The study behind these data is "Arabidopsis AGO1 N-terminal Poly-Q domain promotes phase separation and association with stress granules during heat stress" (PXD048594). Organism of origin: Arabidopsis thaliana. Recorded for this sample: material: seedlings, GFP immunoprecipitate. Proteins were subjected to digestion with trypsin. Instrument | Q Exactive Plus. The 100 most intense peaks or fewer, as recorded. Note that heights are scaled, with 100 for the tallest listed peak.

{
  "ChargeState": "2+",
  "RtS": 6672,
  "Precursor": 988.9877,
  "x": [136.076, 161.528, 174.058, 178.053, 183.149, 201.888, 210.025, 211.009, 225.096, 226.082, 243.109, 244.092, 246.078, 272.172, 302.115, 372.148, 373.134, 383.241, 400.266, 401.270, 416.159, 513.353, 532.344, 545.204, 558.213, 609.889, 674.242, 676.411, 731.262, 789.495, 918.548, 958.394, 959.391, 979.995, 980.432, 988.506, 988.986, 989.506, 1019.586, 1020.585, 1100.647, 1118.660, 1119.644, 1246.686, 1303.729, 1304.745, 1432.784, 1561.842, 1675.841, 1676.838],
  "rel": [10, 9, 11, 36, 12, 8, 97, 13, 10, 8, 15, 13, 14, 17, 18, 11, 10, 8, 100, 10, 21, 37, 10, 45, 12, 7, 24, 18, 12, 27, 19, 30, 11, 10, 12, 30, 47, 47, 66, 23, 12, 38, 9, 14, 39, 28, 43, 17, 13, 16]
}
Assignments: 400.266 (y_3+); 513.353 (y_4+); 676.411 (y_5+); 789.495 (y_6+); 918.548 (y_7+); 1019.586 (y_8+); 1118.660 (y_9+); 1303.729 (y_11+); 1432.784 (y_12+); 1561.842 (y_13+); 1675.841 (y_14+); 174.058 (b_1+); 302.115 (b_2+); 416.159 (b_3+); 545.204 (b_4+); 674.242 (b_5+); 731.262 (b_6+); 958.394 (b_8+); 383.241 (y_3-NH3+); 1100.647 (y_9-H2O+); 979.995 (parent-H2O++); 988.986 (parent++); 226.082 (internal NE-H2O); 243.109 (internal QN); 244.092 (internal NE); 372.148 (internal QNE); 373.134 (internal NEE); 136.076 (imm Y); 401.270 (y_3+ isotope); 959.391 (b_8+ isotope); 1020.585 (y_8+ isotope); 1676.838 (y_14+ isotope)
Leading candidate: (+42.01)-MQNEEGQVTELYIPRK (confident)
Mods: acetylation on the N-terminus | Calculated monoisotopic mass: 1975.9673 Da | Precursor mass error: -3.3 ppm | Share of listed intensity explained: 67% | Cleavages seen: 13 of 15 | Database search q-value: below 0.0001 | Neutral mass: 1975.961 Da